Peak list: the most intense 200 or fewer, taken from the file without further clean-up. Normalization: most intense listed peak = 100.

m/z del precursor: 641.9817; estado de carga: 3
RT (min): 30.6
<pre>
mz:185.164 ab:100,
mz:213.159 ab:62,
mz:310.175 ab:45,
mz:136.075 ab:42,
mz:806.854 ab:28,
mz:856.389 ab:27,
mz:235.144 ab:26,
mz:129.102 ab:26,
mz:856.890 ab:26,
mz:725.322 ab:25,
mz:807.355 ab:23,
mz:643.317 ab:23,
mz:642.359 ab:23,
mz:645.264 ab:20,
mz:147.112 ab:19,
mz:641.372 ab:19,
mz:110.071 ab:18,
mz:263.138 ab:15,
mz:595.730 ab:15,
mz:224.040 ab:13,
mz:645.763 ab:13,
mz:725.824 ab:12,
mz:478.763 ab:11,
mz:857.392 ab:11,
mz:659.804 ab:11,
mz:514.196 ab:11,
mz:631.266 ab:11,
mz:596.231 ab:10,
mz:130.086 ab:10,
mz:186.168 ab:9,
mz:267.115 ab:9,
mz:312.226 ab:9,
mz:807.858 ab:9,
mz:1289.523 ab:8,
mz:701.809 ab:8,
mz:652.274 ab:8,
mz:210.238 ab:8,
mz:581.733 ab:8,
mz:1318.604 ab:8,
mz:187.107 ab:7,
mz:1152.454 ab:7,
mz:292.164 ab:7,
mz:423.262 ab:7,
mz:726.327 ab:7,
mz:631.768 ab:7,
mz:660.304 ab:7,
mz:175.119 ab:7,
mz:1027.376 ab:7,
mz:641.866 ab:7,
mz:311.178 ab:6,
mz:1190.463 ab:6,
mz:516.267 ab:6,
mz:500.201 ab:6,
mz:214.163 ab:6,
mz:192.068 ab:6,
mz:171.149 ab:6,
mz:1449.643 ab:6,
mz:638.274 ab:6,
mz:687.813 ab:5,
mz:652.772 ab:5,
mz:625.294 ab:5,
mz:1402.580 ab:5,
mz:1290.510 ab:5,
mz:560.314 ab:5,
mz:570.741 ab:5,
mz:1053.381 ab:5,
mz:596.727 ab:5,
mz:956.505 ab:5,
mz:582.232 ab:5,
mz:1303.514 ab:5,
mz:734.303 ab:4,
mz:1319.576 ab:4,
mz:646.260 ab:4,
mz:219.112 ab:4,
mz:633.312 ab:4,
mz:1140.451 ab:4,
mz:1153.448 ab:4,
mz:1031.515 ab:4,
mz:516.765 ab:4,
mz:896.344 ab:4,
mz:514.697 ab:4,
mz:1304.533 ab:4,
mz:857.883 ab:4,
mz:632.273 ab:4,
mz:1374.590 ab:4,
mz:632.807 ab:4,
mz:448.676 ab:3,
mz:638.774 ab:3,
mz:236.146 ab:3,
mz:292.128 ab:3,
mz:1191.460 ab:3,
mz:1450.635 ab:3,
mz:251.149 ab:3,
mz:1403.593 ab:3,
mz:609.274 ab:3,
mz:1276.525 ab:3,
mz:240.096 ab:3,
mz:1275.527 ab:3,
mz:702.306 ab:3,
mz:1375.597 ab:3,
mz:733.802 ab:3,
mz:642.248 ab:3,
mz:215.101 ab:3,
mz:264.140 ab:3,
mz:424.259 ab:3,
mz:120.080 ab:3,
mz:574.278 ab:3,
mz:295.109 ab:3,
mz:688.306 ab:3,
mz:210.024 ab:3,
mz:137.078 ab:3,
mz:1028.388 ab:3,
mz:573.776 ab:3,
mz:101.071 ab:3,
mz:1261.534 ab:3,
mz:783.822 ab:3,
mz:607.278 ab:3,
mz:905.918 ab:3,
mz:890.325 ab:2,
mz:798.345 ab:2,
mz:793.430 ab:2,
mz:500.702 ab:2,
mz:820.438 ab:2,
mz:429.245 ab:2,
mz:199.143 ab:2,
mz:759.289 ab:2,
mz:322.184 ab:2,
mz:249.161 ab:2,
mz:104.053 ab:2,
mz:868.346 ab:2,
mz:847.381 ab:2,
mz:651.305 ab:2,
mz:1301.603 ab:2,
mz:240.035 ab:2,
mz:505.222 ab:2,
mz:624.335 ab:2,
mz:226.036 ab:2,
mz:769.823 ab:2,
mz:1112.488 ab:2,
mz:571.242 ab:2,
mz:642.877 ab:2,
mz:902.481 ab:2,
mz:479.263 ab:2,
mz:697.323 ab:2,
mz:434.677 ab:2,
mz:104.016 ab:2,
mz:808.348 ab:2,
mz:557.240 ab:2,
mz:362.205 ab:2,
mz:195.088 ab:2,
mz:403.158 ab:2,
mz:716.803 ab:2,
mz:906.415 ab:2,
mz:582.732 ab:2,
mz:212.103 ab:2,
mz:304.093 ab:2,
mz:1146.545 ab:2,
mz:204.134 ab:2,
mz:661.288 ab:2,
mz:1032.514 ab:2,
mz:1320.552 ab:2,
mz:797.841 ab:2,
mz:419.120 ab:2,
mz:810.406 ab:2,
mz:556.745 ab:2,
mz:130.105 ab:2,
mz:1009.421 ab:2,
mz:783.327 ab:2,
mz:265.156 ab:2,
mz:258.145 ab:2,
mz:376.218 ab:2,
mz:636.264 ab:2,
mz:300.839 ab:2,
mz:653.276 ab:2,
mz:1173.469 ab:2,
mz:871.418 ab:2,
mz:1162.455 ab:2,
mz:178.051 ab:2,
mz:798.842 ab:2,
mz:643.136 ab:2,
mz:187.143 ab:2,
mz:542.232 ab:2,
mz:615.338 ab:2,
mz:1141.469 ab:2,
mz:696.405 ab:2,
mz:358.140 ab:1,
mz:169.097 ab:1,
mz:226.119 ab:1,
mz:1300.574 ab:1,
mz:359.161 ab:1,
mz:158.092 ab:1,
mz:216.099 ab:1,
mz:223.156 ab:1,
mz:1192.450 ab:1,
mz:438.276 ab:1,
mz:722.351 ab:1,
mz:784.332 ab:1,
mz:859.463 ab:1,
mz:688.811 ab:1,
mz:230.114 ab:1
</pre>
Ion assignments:
y(1) 147.112
y(2) 310.175
y(3) 423.262
y(4) 560.314
y(7) 902.481
y(8) 1031.515
y(8)^2 516.267
y(9) 1146.545
y(9)^2 573.776
y(11) 1318.604
y(11)^2 659.804
y(12) 1449.643
y(12)^2 725.322
y(13)^2 806.854
y(14)^2 856.389
y(15)^2 905.918
b(2) 213.159
b(3) 312.226
y(1)-H2O 129.102
y(1)-NH3 130.086
y(2)-H2O 292.164
y(11)-H2O 1300.574
y(12)-NH3^2 716.803
y(13)-H2O^2 797.841
y(13)-NH3^2 798.345
y(14)-H2O^2 847.381
b(11)-H2O^2 609.274
a(2) 185.164
internal VV-CO 171.149
internal VV 199.143
internal HI-CO 223.156
internal VY-CO 235.144
internal HI 251.149
internal VY 263.138
internal YM-CO 267.115
internal YM 295.109
internal MGD 304.093
internal VVY 362.205
internal MGDD 419.120
immonium M 104.053
immonium H 110.071
immonium Y 136.075
y(1)-H2O isotope 130.105
immonium Y isotope 137.078
a(2) isotope 186.168
b(2) isotope 214.163
internal VY-CO isotope 236.146
internal VY isotope 264.140
y(2) isotope 311.178
y(8)^2 isotope 516.765
y(9)^2 isotope 574.278
y(11)^2 isotope 660.304
y(12)^2 isotope 725.824
y(12)^2 2nd isotope 726.327
y(13)-NH3^2 isotope 798.842
y(13)^2 isotope 807.355
y(13)^2 2nd isotope 807.858
y(14)^2 isotope 856.890
y(14)^2 2nd isotope 857.392
y(15)^2 isotope 906.415
y(8) isotope 1032.514
y(12) isotope 1450.635
Call: LVVYMGDDERGEHIYK
Assignment confidence: 0.99
Mods: none
Share of listed intensity explained: 55%
Bonds covered: 12 of 15
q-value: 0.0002

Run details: Digestion was done with trypsin. Measurements were performed with Q Exactive HF as the instrument.